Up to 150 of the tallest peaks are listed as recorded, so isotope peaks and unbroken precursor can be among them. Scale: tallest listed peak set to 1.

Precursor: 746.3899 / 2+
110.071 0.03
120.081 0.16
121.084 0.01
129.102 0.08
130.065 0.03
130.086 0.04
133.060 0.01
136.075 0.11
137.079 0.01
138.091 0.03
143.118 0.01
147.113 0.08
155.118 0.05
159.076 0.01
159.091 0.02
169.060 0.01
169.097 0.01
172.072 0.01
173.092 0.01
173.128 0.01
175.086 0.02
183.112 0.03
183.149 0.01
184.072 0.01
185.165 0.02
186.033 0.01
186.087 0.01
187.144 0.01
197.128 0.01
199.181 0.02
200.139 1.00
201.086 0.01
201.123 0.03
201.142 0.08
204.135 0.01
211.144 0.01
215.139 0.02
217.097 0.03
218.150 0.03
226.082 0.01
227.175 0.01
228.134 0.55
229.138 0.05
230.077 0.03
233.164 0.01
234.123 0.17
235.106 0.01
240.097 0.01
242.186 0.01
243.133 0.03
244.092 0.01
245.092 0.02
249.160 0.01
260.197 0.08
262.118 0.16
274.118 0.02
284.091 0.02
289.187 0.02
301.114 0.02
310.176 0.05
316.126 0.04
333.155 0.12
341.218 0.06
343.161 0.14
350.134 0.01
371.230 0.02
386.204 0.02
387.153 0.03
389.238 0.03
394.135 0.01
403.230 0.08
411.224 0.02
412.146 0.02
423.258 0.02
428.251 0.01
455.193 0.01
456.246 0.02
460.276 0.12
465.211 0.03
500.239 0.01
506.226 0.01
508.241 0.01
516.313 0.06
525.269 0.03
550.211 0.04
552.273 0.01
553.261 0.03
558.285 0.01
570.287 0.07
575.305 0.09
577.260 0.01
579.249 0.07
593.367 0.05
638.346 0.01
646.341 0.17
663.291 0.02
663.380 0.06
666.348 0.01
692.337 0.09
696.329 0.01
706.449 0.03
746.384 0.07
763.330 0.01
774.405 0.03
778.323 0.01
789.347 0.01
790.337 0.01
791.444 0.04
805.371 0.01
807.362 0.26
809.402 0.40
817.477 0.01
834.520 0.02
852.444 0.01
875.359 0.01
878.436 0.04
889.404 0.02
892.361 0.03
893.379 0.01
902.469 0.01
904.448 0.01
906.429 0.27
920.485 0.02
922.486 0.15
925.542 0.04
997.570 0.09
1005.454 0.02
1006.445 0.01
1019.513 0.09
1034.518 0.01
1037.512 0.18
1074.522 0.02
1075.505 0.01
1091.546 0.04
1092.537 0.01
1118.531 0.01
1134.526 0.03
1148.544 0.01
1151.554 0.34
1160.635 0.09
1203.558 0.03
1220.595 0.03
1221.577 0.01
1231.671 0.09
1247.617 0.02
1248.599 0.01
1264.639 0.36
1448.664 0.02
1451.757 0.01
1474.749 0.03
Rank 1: (cam)-GLLNDIYADAEIK - 0.60
Fragment assignments: 200.139 a2 | 228.134 b2 | 809.402 y7 | 1264.639 y11 | 1151.554 y10 | 1037.512 y9 | 646.341 y6 | 922.486 y8 | 343.161 internal LND | 460.276 y4 | 136.075 imm Y | 575.305 y5 | 147.113 y1 | 201.142 a2 iso1 | 129.102 y1-H2O | 260.197 y2 | 570.287 b5 | 746.384 precursor++ | 341.218 b3 | 229.138 b2 iso1 | 130.086 y1-NH3 | 553.261 b5-NH3 | 1134.526 y10-NH3 | 230.077 internal ND | 243.133 internal EI | 387.153 internal ADAE | 389.238 y3 | 456.246 internal LLND | 1247.617 y11-NH3 | 199.181 internal LL-CO | 371.230 y3-H2O | 215.139 internal EI-CO | 552.273 b5-H2O | 506.226 internal NDIY | 350.134 internal YAD | 173.092 internal AE-CO | 201.086 internal AE | 227.175 internal LL | 666.348 b6-NH3 | 137.079 imm Y iso1 | 242.186 y2-H2O | 235.106 internal YA

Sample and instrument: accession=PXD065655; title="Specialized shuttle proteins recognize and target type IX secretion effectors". The sample analysed here came from Flavobacterium johnsoniae. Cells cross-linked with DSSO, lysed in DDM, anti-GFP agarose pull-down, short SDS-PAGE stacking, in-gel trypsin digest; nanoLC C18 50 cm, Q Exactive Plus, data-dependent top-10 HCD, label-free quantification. Conditions of this sample: strain: CJ1827 (streptomycin-resistant derivative of ATCC 17061); material: cell lysate; medium: Casitone Yeast Extract (CYE); extract: anti-GFP co-immunoprecipitation after DSSO cross-linking. Digestion: trypsin. Instrument for these spectra: Q Exactive Plus. The peak lists were processed by MaxQuant, which moves fragments of known charge to their 1+ m/z.